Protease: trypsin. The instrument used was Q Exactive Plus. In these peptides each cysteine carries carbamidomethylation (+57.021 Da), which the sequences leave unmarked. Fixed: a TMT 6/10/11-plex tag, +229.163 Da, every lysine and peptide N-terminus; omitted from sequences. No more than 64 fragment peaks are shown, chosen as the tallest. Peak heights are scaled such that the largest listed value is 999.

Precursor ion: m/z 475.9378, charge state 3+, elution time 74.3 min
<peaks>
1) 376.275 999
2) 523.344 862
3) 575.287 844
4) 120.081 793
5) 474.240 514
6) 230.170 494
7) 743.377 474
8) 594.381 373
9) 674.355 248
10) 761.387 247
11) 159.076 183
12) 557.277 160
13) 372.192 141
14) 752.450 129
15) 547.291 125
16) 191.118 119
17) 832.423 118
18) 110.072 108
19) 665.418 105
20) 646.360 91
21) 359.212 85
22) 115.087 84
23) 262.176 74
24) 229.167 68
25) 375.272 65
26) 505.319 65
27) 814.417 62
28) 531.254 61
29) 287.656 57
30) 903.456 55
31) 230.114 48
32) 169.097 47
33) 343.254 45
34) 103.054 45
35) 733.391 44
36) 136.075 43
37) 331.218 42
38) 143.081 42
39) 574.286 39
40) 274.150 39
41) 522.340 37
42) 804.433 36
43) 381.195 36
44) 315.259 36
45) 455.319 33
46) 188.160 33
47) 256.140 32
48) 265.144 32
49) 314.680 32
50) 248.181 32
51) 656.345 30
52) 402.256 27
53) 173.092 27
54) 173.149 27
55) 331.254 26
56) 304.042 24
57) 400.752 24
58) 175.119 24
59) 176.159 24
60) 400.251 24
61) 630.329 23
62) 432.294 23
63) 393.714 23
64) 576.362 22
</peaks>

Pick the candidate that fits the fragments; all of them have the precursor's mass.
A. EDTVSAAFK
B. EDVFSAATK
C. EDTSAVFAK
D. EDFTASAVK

Choose A, EDTVSAAFK.

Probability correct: 99%
Ion assignments:
  376.275 y1
  523.344 y2
  575.287 b3
  120.081 F immonium
  474.240 b2
  230.170 tag ion
  743.377 b5-H2O
  594.381 y3
  674.355 b4
  761.387 b5
  159.076 internal-SA
  557.277 b3-H2O
  752.450 y5
  547.291 a3
  832.423 b6
  665.418 y4
  646.360 a4
  359.212 b1
  115.087 internal-AA-CO
  262.176 y2^2
  814.417 b6-H2O
  903.456 b7
  230.114 internal-SAA
  733.391 a5
  331.218 a1
  143.081 internal-AA
  804.433 a6
  656.345 b4-H2O